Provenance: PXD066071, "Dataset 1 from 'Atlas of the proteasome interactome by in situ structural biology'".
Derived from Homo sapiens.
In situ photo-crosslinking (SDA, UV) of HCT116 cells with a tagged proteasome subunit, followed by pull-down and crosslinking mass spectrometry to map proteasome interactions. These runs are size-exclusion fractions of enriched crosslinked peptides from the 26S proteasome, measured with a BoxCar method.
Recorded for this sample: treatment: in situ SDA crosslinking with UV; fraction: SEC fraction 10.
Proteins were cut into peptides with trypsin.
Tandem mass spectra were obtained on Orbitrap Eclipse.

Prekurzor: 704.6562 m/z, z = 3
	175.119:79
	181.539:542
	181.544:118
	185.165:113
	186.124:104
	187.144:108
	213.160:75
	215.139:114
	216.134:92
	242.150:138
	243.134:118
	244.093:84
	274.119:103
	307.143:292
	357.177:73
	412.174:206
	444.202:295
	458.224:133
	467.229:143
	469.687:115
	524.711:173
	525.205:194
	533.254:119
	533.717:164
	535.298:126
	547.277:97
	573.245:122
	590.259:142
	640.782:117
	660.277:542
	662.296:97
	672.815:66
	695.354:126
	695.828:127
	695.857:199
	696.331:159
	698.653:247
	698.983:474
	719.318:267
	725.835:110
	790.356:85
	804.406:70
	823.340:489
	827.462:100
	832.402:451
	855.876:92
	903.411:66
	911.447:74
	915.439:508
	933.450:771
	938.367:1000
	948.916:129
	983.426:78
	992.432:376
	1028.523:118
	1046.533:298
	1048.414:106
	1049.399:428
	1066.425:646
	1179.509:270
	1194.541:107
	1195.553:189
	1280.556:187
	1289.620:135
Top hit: KSWMEGLTLQDYSEHC(cam)K, very strong
Modifications: carbamidomethylation on C16 | Monoisotopic mass: 2110.9452 Da | Error: +0.7 ppm | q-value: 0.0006 | From protein: 26S proteasome non-ATPase regulatory subunit 14 (PSMD14, O00487) | Residues: 223-239 | Residues whose order the peaks leave open: none
Fragment matches:
  187.144 int(LT-CO)
  215.139 int(LT)
  216.134 b2
  242.150 int(LQ)
  244.093 int(QD)
  274.119 int(SW)
  307.143 y2
  357.177 int(LQD)
  412.174 y6 2+
  444.202 y3
  458.224 b8-H2O 2+
  467.229 b8 2+
  469.687 y7 2+
  524.711 y8-H2O 2+
  525.205 y8-NH3 2+
  533.254 b4
  533.717 y8 2+
  573.245 y4
  590.259 y9 2+
  640.782 y10 2+
  660.277 y5
  662.296 b5
  698.653 parent-H2O 3+
  698.983 parent-NH3 3+
  719.318 b6
  725.835 y12 2+
  790.356 y13 2+
  804.406 a7
  823.340 y6
  832.402 b7
  855.876 y14 2+
  903.411 b15 2+
  915.439 b8-H2O
  933.450 b8
  938.367 y7
  948.916 y15 2+
  983.426 b16 2+
  992.432 y16 2+
  1028.523 b9-H2O
  1046.533 b9
  1048.414 y8-H2O
  1049.399 y8-NH3
  1066.425 y8
  1179.509 y9
  1280.556 y10
  1289.620 b11